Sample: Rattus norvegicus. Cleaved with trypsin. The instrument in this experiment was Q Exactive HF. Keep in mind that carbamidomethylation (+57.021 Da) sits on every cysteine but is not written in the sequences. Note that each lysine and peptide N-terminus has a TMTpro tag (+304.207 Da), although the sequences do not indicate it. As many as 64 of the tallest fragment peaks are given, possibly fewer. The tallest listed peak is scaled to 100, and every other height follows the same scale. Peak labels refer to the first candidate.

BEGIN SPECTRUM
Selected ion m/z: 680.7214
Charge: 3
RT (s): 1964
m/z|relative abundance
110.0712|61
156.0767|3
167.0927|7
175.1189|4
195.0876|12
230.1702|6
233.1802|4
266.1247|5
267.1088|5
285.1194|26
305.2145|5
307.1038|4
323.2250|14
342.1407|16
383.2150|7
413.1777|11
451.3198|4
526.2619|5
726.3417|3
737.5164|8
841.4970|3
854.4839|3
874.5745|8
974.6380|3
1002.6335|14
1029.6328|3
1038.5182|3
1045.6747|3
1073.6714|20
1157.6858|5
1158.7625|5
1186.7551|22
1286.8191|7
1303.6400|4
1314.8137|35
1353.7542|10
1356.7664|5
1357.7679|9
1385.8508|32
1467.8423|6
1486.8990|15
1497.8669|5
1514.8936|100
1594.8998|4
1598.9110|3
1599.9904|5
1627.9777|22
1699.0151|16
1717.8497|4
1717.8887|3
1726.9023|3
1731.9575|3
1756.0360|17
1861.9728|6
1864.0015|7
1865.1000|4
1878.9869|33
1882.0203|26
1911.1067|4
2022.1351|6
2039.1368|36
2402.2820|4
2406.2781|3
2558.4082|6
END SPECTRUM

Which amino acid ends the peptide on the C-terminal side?
Residue: glutamate (E).

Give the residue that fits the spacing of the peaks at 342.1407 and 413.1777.
For a gap of 71.0370, the match is alanine (A), with residue mass 71.0371.

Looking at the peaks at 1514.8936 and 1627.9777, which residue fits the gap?
Peak-to-peak difference 113.0841; matches leucine or isoleucine (L/I), residue mass 113.0841.

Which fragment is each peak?
285.1194 = y2 +HE | 342.1407 = y3 +G | 413.1777 = y4 +A | 526.2619 = y5 +I | 726.3417 = y7 +AE | 1038.5182 = y10 +ALQ | 1303.6400 = y12 +HQ | 737.5164 = b1 +K | 874.5745 = b2 +H | 1002.6335 = b3 +Q | 1073.6714 = b4 +A | 1186.7551 = b5 +L | 1314.8137 = b6 +Q | 1385.8508 = b7 +A | 1514.8936 = b8 +E | 1627.9777 = b9 +I | 1699.0151 = b10 +A | 1756.0360 = b11 +G | 267.1088 = y2-H2O | 1497.8669 = b8-NH3 | 841.4970 = b10-NH3²⁺ | 974.6380 = a3 | 1045.6747 = a4 | 1158.7625 = a5 | 1286.8191 = a6 | 1486.8990 = a8 | 1599.9904 = a9 | 167.0927 = int GH-CO | 195.0876 = int GH | 266.1247 = int HQ | 110.0712 = H immonium | 305.2145 = cleaved tag

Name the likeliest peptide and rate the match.
KHQALQAEIAGHE [99%]

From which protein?
Spectrin alpha chain, non-erythrocytic 1 (Sptan1, P16086), residues 825 to 837; number of other genes with the same peptide: 2.

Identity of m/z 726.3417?
m/z: 726.3417 | Ion: y7 | Description: the last 7 residues (AEIAGHE), charge 1+

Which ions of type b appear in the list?
b1, b2, b3, b4, b5, b6, b7, b8, b9, b10 and b11.

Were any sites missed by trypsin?
1 missed: after K1.